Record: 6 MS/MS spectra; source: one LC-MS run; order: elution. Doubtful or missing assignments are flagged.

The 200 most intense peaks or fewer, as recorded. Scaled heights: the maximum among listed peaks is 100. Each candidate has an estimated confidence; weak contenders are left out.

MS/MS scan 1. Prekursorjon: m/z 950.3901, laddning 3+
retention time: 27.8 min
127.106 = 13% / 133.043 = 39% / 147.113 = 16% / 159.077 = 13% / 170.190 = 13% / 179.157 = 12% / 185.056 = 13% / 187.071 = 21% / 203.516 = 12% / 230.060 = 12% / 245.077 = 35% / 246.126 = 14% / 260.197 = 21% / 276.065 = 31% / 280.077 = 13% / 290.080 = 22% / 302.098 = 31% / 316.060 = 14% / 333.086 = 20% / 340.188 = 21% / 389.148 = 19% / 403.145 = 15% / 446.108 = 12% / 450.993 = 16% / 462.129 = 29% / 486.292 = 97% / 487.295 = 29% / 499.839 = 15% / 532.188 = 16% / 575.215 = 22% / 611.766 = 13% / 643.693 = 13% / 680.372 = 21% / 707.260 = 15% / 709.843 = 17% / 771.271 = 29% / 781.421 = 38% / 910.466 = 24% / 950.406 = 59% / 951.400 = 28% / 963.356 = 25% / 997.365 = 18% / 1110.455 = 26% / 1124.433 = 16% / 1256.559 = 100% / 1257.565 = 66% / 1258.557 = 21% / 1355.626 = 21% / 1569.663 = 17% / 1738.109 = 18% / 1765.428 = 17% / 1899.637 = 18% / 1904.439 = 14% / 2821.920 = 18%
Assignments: 147.113 y1, 260.197 y2, 486.292 y4, 680.372 y6, 781.421 y7, 910.466 y8, 1256.559 y11, 1355.626 y12, 276.065 b2, 333.086 b3, 462.129 b4, 575.215 b5, 963.356 b8, 316.060 b3-NH3, 133.043 a1, 159.077 int. TG, 187.071 int. GE, 245.077 int. ED, 290.080 int. C[+57.0215]E, 302.098 int. N[+0.9840]GE, 340.188 int. PEI, 389.148 int. LDC[+57.0215], 403.145 int. TGED, 487.295 y4 iso1, 1257.565 y11 iso1
Sequence: C[+57.0215]N[+0.9840]GELDC[+57.0215]ITGEDEVGC[+57.0215]EETGHPEIK
Confidence: 99%
Elemental formula: C113H177N31O49S3 | Calculated monoisotopic mass: 2848.1474 Da | Residues whose order the peaks leave open: C1-N2, D6-I8, T9-E13, G15-E17, G20-H21, P22-E23

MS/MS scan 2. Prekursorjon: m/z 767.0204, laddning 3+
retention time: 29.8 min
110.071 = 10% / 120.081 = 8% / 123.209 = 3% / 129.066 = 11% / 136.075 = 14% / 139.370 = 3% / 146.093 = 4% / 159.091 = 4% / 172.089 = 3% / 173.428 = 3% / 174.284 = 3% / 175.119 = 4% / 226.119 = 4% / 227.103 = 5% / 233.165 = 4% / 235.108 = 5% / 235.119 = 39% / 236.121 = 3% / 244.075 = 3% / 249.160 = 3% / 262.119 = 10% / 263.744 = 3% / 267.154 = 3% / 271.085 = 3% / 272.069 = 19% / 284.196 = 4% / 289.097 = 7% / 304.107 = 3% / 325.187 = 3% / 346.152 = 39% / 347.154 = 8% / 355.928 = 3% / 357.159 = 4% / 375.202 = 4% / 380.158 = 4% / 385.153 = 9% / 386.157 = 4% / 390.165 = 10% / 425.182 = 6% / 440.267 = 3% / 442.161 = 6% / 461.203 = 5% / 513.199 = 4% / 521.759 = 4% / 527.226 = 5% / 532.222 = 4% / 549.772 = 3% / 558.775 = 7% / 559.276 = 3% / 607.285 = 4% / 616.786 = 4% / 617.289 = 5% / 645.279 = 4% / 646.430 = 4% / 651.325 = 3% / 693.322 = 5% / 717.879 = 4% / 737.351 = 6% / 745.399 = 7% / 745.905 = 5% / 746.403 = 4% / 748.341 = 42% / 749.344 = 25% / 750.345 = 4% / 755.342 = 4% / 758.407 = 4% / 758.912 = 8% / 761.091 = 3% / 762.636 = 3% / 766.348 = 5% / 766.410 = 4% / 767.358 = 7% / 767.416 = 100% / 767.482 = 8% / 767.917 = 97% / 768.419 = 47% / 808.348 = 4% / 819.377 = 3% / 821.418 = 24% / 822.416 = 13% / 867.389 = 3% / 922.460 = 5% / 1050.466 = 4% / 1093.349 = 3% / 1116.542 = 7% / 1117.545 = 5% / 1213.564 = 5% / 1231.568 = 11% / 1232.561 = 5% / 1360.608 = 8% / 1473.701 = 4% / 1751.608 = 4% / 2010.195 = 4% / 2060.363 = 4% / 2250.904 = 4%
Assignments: 821.418 y6, 922.460 y7, 1116.542 y9, 558.775 y9²⁺, 1231.568 y10, 1360.608 y11, 1473.701 y12, 737.351 y12²⁺, 289.097 b2, 521.759 y8-NH3²⁺, 549.772 y9-H2O²⁺, 1213.564 y10-H2O, 607.285 y10-H2O²⁺, 867.389 y14-NH3²⁺, 271.085 b2-H2O, 272.069 b2-NH3, 385.153 b3-NH3, 532.222 b4-NH3, 645.279 b5-H2O, 808.348 b6-H2O, 1050.466 b8-H2O, 375.202 int. IFN, 425.182 int. FNY, 110.071 imm H, 120.081 imm F, 136.075 imm Y, 386.157 b3-NH3 iso1, 559.276 y9²⁺ iso1, 822.416 y6 iso1, 1117.545 y9 iso1, 1232.561 y10 iso1
Sequence: QC[+57.0215]IFNYLEN[+0.9840]GHTPYREEK
Confidence: 90%
Elemental formula: C101H147N27O33S | Calculated monoisotopic mass: 2298.0375 Da | Residues whose order the peaks leave open: Q1-C2, I3-Y6, G10-H11, P13-K18

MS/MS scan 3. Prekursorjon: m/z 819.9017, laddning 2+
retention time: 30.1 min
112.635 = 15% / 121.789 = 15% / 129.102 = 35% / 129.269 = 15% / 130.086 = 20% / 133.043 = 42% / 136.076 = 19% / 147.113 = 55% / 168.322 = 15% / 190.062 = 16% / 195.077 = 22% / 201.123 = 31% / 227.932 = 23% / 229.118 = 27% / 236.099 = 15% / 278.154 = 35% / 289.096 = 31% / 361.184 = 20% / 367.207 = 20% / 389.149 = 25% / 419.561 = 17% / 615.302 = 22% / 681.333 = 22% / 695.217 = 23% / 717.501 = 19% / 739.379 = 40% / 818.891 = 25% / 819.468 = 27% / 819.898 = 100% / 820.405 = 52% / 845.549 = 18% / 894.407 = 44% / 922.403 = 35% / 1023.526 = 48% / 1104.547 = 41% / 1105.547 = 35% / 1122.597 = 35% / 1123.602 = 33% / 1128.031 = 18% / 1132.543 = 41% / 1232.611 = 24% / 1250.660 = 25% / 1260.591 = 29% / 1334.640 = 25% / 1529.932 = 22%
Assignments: no ion series assigned
Sequence: none found

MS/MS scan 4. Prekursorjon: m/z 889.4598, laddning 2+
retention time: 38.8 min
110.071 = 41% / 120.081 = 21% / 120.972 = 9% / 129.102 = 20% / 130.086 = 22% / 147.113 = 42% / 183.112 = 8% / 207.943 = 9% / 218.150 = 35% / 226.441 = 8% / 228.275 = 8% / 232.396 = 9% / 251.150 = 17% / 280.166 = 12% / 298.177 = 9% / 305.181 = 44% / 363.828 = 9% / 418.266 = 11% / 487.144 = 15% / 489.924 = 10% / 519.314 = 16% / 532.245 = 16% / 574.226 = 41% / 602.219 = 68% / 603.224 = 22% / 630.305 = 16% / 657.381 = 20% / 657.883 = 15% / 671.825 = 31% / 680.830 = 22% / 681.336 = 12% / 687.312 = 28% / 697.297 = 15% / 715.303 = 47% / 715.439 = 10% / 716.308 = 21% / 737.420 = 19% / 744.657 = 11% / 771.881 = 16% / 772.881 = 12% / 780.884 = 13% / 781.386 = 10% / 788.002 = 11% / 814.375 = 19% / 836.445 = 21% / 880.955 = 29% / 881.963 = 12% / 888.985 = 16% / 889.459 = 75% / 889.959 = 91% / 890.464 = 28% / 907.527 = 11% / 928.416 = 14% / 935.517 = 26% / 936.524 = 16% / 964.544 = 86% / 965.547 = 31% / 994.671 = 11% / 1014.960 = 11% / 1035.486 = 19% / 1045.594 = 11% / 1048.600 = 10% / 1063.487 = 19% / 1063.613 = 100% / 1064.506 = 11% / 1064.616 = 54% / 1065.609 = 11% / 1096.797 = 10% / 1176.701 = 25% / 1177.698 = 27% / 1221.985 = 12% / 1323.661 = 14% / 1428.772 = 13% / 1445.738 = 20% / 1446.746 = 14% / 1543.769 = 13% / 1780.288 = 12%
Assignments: no ion series assigned
Sequence: no peptide assigned

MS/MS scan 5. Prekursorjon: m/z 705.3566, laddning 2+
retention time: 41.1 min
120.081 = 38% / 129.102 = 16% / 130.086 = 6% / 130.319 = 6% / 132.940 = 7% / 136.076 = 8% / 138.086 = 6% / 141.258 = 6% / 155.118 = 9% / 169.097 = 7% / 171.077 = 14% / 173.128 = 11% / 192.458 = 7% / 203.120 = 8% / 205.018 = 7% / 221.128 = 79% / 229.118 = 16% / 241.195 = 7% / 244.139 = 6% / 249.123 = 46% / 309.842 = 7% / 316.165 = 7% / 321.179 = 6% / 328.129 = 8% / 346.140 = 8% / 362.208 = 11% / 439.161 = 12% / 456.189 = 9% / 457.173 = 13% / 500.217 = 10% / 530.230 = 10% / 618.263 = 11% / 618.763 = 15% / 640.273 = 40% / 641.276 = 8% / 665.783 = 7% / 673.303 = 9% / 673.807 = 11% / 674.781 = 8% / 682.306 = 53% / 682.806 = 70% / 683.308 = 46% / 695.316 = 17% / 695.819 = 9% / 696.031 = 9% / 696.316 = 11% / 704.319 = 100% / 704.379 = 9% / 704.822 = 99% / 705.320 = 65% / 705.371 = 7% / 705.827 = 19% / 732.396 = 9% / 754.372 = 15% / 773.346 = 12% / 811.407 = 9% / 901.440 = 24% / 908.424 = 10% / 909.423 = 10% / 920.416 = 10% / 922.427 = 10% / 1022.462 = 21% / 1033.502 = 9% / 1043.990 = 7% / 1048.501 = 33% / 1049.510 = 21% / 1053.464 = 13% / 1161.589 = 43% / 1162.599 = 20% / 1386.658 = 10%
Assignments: 754.372 y6, 901.440 y7, 1048.501 y8, 1161.589 y9, 249.123 b2, 362.208 b3, 1022.462 b8, 129.102 y1-H2O, 130.086 y1-NH3, 221.128 a2, 120.081 imm F, 1049.510 y8 iso1, 1162.599 y9 iso1
Sequence: TFLFFSQEIQK with a sodium ion in place of a proton (+21.982 Da) (unlocalised)
Confidence: 90%

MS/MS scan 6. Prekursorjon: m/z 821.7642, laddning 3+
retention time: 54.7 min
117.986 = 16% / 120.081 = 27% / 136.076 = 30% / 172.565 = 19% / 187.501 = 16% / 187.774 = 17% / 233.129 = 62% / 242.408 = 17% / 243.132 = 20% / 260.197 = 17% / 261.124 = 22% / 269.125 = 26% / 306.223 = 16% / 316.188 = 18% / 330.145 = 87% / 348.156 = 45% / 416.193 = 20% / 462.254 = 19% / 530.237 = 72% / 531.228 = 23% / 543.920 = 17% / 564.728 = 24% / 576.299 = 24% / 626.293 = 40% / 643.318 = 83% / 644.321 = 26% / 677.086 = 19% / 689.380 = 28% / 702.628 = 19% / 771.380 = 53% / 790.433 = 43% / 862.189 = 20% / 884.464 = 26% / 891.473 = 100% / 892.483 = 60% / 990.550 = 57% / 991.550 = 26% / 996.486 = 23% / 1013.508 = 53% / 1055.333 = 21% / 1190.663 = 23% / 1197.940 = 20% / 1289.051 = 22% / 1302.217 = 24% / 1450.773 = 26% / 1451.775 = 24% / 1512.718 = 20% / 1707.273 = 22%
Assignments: 260.197 y2, 462.254 y4, 576.299 y5, 689.380 y6, 790.433 y7, 891.473 y8, 990.550 y9, 1190.663 y11, 1450.773 y13, 269.125 b2, 416.193 b3, 530.237 b4, 643.318 b5, 771.380 b6, 884.464 b7, 1013.508 b8, 626.293 b5-NH3, 996.486 b8-NH3, 233.129 int. PY-CO, 243.132 int. LE, 261.124 int. PY, 316.188 int. TTL, 330.145 int. PYS-H2O, 348.156 int. PYS, 120.081 imm F, 136.076 imm Y, 644.321 b5 iso1, 892.483 y8 iso1, 991.550 y9 iso1, 1451.775 y13 iso1
Sequence: [+26.0157]-QNFNLQLEPYSLVTTLNSDLK
Confidence: 90%
Calculated monoisotopic mass: 2462.2693 Da | Residues whose order the peaks leave open: Q1-N2, P9-Y10, S11-L12, S18-D19, L20-K21

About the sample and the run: Digestion protease: trypsin. The measurements were made on Q Exactive.